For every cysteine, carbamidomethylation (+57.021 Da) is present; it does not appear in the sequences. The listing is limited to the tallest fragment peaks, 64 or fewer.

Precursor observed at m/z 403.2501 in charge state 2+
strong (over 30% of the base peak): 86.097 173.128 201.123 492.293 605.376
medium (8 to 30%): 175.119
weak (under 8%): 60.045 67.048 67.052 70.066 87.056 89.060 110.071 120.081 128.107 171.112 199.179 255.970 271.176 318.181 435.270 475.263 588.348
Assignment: SLLGFLR
Reliability: 98%
Alternatives: -
Modifications: none; Calculated monoisotopic mass: 804.4858 Da; Share of listed intensity explained: 94%; Bonds covered: 4 of 6; Organism: Nezara viridula
Assignments: 173.128 a(2), 605.376 y(5), 86.097 Imm-L/I, 492.293 y(4), 201.123 b(2), 175.119 y(1), 435.270 y(3), 271.176 y(2)-17, 120.081 Imm-F, 60.045 a(1), 318.181 LGF internal, 171.112 LG internal, 588.348 y(5)-17, 475.263 y(4)-17

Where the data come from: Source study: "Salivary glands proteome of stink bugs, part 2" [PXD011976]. The specimen is from Nezara viridula. Recorded for this sample: material: salivary glands; sex and stage: mature female; extract: soluble protein extract, trypsin digest. enzyme=trypsin. Spectrometer: Q Exactive Plus.